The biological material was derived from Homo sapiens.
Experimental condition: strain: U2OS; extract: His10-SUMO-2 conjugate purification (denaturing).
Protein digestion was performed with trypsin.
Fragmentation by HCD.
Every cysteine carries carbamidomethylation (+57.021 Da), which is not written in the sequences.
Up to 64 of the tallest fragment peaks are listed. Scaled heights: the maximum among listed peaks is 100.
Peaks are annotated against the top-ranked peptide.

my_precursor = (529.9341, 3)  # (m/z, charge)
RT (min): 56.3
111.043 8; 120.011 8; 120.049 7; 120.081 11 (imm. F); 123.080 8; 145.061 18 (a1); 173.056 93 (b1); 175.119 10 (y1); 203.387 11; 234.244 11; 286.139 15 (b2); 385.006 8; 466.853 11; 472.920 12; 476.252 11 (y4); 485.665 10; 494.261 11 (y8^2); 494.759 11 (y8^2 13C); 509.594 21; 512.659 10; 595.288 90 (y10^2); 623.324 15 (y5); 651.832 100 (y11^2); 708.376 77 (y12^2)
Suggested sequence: (+43.01)-EILSDRHAFETAR
ID confidence: 99%
Other contenders: n/a
Calculated monoisotopic mass: 1586.7801 Da; Mass error: +0.2 ppm; Share of listed intensity explained: 79%; Cleavages seen: 7 of 12; Protein: Serine/threonine-protein phosphatase 1 regulatory subunit 10 (PPP1R10, Q96QC0); Precursor neutral mass: 1586.780 Da